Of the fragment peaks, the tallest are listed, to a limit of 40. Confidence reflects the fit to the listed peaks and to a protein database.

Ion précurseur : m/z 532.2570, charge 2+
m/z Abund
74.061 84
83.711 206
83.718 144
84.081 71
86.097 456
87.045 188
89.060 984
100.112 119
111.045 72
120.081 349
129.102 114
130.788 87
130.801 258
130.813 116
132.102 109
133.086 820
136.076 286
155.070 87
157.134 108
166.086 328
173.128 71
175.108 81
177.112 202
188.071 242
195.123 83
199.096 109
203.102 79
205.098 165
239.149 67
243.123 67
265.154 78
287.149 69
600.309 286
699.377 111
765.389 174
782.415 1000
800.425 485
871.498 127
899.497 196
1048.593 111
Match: TTLVDNNTW (high)
Mods: none; Elemental formula: C46H70N12O17; Precursor error: +1.2 ppm; Bond coverage: 2 of 8; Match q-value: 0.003; From protein: Dolichyl-diphosphooligosaccharide--protein glycosyltransferase subunit STT3B (STT3B, Q8TCJ2); Order taken from the database: L3-T8
Fragment ions: 86.097 (imm L/I) | 205.098 (y1) | 74.061 (a1) | 175.108 (a2) | 203.102 (b2)

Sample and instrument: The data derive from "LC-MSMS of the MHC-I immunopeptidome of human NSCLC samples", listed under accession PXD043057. Species: Homo sapiens. Recorded for this sample: material: lung tumor tissue; clinical group: non-small cell lung carcinoma; extract: MHC class I immunoprecipitation (W6/32), eluted peptides. Which protease was used? None; the peptides were measured undigested. The data come from orbitrap.